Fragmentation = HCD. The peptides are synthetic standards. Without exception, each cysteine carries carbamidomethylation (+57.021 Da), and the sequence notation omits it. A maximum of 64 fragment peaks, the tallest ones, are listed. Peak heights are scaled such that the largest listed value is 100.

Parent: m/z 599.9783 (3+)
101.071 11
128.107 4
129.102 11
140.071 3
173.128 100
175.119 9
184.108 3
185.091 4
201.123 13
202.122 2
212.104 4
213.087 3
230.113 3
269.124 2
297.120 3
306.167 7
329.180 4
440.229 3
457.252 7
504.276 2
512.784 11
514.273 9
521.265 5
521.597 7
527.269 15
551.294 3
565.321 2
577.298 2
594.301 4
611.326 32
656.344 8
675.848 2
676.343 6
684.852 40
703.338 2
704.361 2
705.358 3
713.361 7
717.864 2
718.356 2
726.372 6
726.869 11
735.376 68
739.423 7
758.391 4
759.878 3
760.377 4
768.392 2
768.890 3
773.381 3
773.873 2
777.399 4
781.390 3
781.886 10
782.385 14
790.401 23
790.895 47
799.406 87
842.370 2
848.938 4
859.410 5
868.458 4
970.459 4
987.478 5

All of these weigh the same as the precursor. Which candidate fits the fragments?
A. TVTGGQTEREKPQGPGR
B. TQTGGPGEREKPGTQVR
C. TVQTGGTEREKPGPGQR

Answer: C (TVQTGGTEREKPGPGQR).

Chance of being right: 99%
Peak identities:
| m/z | ion |
|---|---|
| 175.119 | y1 |
| 457.252 | y4 |
| 514.273 | y5 |
| 611.326 | y6 |
| 306.167 | y6++ |
| 739.423 | y7 |
| 868.458 | y8 |
| 512.784 | y9++ |
| 656.344 | y12++ |
| 684.852 | y13++ |
| 735.376 | y14++ |
| 799.406 | y15++ |
| 848.938 | y16++ |
| 201.123 | b2 |
| 329.180 | b3 |
| 594.301 | b11++ |
| 440.229 | y4-NH3 |
| 504.276 | y9-NH3++ |
| 675.848 | y13-H2O++ |
| 676.343 | y13-NH3++ |
| 726.372 | y14-H2O++ |
| 726.869 | y14-NH3++ |
| 790.401 | y15-H2O++ |
| 790.895 | y15-NH3++ |
| 173.128 | a2 |
| 212.104 | int. GPG |
| 230.113 | int. QT |
| 101.071 | imm. Q |